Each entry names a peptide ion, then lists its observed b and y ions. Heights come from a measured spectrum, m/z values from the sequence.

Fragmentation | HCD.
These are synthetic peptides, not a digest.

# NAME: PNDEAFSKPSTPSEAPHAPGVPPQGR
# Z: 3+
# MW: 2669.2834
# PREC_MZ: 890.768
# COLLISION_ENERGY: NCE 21
# Ion m/z	norm. int. [%]	label
327.130	2	b3
456.173	7	b4
527.210	7	b5
554.305	23	y5
556.802	30	y11++
592.320	14	y12++
674.278	12	b6
748.884	9	y15++
761.310	5	b7
779.855	7	b15++
807.447	67	y8
878.484	12	y9
889.405	30	b8
896.910	19	b17++
932.429	100	b18++
955.498	9	y19++
999.014	12	y20++
1059.000	23	b21++
1072.548	12	y21++
1108.066	7	y22++
1112.596	7	y11
1230.101	2	y24++
1487.665	5	b14
1558.702	9	b15

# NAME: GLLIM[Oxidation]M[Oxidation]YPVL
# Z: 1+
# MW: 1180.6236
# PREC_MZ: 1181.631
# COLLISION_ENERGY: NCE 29
# Ion m/z	norm. int. [%]	label
171.113	3	b2
231.170	3	y2
284.197	26	b3
328.223	62	y3
397.281	12	b4
491.286	47	y4
544.316	27	b5
638.322	19	y5
691.352	46	b6
785.357	26	y6
854.415	100	b7
898.441	4	y7
951.468	5	b8
1011.525	3	y8
1050.536	22	b9

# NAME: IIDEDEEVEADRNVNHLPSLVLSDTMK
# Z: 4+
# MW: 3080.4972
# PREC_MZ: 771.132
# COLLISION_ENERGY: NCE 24
# Ion m/z	norm. int. [%]	label
147.113	3	y1
227.175	22	b2
342.202	3	b3
379.201	1	y3
545.794	9	y10++
602.336	3	y11++
626.954	4	b16+++
664.648	7	b17+++
694.344	3	y6
727.887	1	y13++
793.412	3	y7
832.751	4	y22+++
871.094	6	y23+++
914.108	9	y24+++
939.927	9	b16++
952.450	100	y25+++
990.145	15	y26+++
996.469	6	b17++
1090.581	30	y10
1119.581	1	y20++

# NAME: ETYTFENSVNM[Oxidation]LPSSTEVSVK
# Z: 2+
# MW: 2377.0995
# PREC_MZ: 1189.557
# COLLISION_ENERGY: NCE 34
# Ion m/z	norm. int. [%]	label
147.113	10	y1
231.098	5	b2
246.181	7	y2
333.213	26	y3
432.282	13	y4
495.209	5	b4
561.324	9	y5
642.277	2	b5
662.372	7	y6
749.404	8	y7
771.320	1	b6
836.436	5	y8
933.489	100	y9
972.395	2	b8
1046.573	20	y10
1193.608	5	y11
1307.651	15	y12
1332.541	1	b11
1406.720	4	y13
1493.752	4	y14
1607.795	4	y15
1736.837	2	y16

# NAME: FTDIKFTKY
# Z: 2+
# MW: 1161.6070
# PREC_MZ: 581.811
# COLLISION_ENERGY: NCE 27
# Ion m/z	norm. int. [%]	label
182.081	52	y1
249.123	78	b2
310.176	32	y2
343.697	2	y5++
364.150	72	b3
400.239	16	y6++
411.224	14	y3
457.753	40	y7++
477.234	19	b4
491.274	38	b8++
508.277	81	y8++
558.292	37	y4
605.329	31	b5
686.387	55	y5
752.398	18	b6
799.471	36	y6
853.445	36	b7
914.498	100	y7
981.540	13	b8
1015.546	34	y8

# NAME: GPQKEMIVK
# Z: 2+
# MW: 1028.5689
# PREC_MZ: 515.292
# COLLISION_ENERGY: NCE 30
# Ion m/z	norm. int. [%]	label
147.113	100	y1
155.081	30	b2
246.181	63	y2
283.140	17	b3
336.163	2	b6++
359.265	9	y3
392.705	6	b7++
411.235	15	b4
438.255	3	y7++
442.239	1	b8++
486.781	51	y8++
490.306	18	y4
540.278	15	b5
619.348	41	y5
671.318	31	b6
747.443	72	y6
784.402	79	b7
875.502	42	y7
883.471	55	b8

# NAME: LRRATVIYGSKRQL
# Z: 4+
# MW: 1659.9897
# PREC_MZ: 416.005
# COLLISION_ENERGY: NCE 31
# Ion m/z	norm. int. [%]	label
132.102	1	y1
213.650	1	b3++
272.682	1	y4++
299.693	2	b5++
316.198	3	y5++
344.709	2	y6++
349.227	13	b6++
405.769	32	b7++
416.262	100	y3
426.240	4	y7++
467.953	5	b12+++
482.782	2	y8++
487.301	6	b8++
510.639	4	b13+++
515.811	9	b9++
516.642	23	y13+++
532.317	2	y9++
544.357	5	y4
559.327	3	b10++
631.389	5	y5
688.410	9	y6
851.473	2	y7

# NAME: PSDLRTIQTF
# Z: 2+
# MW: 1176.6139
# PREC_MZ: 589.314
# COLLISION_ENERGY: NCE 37
# Ion m/z	norm. int. [%]	label
166.086	100	y1
185.092	20	b2
267.134	38	y2
285.156	6	b5++
300.119	19	b3
335.680	21	b6++
392.222	12	b7++
456.251	18	b8++
506.775	4	b9++
569.304	18	b5
670.352	33	b6
765.425	18	y6
783.436	54	b7
878.509	77	y7
911.495	56	b8
993.536	36	y8
1012.542	5	b9
1080.568	86	y9